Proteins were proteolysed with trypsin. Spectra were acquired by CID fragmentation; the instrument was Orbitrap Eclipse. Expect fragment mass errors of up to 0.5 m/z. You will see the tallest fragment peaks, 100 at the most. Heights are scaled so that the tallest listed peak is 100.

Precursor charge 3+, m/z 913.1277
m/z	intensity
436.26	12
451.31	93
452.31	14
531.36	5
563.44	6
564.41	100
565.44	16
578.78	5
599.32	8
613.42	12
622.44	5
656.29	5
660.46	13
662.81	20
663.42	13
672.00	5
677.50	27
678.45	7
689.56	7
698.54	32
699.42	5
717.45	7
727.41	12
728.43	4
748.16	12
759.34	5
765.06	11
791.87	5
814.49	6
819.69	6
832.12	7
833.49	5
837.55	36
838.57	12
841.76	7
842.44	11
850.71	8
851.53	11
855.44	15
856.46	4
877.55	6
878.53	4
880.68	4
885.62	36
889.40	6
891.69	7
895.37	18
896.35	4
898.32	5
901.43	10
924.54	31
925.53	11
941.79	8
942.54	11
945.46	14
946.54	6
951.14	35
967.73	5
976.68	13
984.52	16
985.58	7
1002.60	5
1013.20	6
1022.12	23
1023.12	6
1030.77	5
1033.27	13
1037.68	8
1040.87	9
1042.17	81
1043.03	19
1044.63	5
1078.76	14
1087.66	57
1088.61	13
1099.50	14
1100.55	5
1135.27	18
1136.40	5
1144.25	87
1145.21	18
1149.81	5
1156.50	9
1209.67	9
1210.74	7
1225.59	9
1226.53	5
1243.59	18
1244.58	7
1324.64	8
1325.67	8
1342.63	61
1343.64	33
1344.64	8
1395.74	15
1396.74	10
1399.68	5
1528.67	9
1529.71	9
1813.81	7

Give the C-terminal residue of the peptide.
Lysine, i.e. K.

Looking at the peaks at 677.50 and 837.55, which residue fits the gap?
A difference of 160.05 is observed; it matches cysteine (C) with carbamidomethylation, residue mass 160.03.

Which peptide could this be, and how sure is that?
#1 (tmtpro)-MYGAQEDGSVGEGDLSC(cam)ILK(tmtpro) - 99%

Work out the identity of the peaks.
b1 (436.26), y1 (451.31), y1 M+1 (452.31), y2 (564.41), y2 M+1 (565.44), b2 (599.32), b3 (656.29), y3-NH3 (660.46), b10-H2O 2+ (662.81), b10 2+ (672.00), y3 (677.50), y3 M+1 (678.45), y10 2+ (698.54), b4 (727.41), b4 M+1 (728.43), y11 2+ (748.16), b12 2+ (765.06), y4 (837.55), y4 M+1 (838.57), b5 (855.44), b5 M+1 (856.46), y14 2+ (877.55), y5 (924.54), y5 M+1 (925.53), b16 2+ (951.14), b6 (984.52), b6 M+1 (985.58), b17-H2O 2+ (1022.12), y6 (1037.68), b18 2+ (1087.66), b7 (1099.50), b7 M+1 (1100.55), b19-H2O 2+ (1135.27), b19 2+ (1144.25), b8 (1156.50), y8 (1209.67), y8 M+1 (1210.74), b9-H2O (1225.59), b9 (1243.59), b9 M+1 (1244.58), b10-H2O (1324.64), b10-H2O M+1 (1325.67), b10 (1342.63), b10 M+1 (1343.64), y10 (1395.74), y10 M+1 (1396.74), b11 (1399.68), b12 (1528.67), b12 M+1 (1529.71), b15 (1813.81)

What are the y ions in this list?
y1, y2, y3, y4, y5, y6, y8, y10, y11 and y14.